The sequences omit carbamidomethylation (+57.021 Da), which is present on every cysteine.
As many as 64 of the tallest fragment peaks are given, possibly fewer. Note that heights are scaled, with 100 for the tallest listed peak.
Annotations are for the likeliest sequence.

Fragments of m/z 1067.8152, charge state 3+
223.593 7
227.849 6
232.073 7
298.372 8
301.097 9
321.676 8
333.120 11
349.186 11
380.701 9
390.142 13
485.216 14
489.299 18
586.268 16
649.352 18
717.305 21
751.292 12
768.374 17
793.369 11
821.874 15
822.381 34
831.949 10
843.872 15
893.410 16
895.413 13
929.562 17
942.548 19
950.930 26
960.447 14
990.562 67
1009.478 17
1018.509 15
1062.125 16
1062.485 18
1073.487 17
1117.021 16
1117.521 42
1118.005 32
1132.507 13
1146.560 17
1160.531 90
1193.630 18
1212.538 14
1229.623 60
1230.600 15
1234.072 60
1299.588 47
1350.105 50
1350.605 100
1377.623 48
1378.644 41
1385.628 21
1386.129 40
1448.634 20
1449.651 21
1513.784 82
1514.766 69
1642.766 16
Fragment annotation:
ion	m/z
y5	489.30
y10	1018.51
y14	1377.62
y16(2+) +HA	793.37
y17 +G	1642.77
y17(2+)	821.87
y18(2+) +F	895.41
y21(2+) +EVQ	1073.49
y22(2+) +S	1117.02
y23(2+) +S	1160.53
y24(2+) +F	1234.07
y25(2+) +M	1299.59
y26(2+) +T	1350.11
y27(2+) +A	1385.63
y19-NH3(2+)	950.93
b5-H2O	485.22
b6-H2O	586.27
b7-H2O	717.31
precursor-NH3(3+)	1062.13
TCA internal	333.12
GTCA internal	390.14
y22(2+) iso1	1117.52
y26(2+) iso1	1350.61
y27(2+) iso1	1386.13
First choice: IGTCATMFSSEVQFGHAGACANQASETAVAK 0.90
Chemical formula: C133H209N39O47S3
Calculated mass: 3200.4325 Da
Mass error: -2.7 ppm
Share of listed intensity explained: 50%
Backbone bonds with an ion: 13 of 30
Species: Homo sapiens

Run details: Derived from Homo sapiens. The sample: strain: K562; treatment: none (nuclear proteome); extract: nuclear extract, FASP digest; method: label-free, SAX fractionation; fraction: SAX pH 8. The peptide ions were fragmented by HCD.